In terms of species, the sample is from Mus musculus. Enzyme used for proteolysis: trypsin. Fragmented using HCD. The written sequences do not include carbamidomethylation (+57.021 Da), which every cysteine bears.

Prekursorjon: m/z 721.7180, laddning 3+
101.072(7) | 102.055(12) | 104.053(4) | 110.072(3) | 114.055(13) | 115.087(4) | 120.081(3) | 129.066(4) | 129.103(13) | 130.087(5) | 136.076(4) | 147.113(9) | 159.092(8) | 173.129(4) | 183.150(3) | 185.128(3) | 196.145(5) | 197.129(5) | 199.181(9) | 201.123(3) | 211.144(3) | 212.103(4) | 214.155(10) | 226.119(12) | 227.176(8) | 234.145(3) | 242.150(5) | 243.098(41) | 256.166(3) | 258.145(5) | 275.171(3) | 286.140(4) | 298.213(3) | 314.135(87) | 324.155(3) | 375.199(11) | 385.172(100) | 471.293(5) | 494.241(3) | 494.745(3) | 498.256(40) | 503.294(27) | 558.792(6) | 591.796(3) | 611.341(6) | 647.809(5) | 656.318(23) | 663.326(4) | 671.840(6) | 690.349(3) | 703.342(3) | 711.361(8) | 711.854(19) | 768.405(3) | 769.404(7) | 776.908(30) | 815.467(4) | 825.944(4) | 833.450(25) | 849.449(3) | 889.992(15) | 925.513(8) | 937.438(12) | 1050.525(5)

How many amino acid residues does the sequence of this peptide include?
A total of 20 residues.

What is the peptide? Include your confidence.
[Acetyl]-AEAALLLPPEAAAERDAREK, confident

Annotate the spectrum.
- 147.113: y1
- 503.294: y4
- 558.792: y10++
- 671.840: y12++
- 776.908: y14++
- 833.450: y15++
- 889.992: y16++
- 925.513: y17++
- 114.055: b1
- 243.098: b2
- 314.135: b3
- 385.172: b4
- 498.256: b5
- 611.341: b6
- 129.103: y1-H2O
- 130.087: y1-NH3
- 258.145: y2-H2O
- 663.326: y12-NH3++
- 711.361: y13-H2O++
- 711.854: y13-NH3++
- 286.140: a3
- 183.150: int(LP-CO)
- 185.128: int(AL)
- 199.181: int(LL-CO)
- 211.144: int(LP)
- 227.176: int(LL)
- 256.166: int(AAL)
- 298.213: int(ALL)
- 324.155: int(PPE)
- 102.055: immonium E

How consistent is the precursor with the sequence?
Calculated m/z 721.7183 implies an error of -0.5 ppm.

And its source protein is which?
Conserved oligomeric Golgi complex subunit 3 (Cog3, E9QL65), residues 2 to 21.

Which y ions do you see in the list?
y1, y4, y10, y12, y14, y15, y16 and y17.

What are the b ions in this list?
b1, b2, b3, b4, b5 and b6.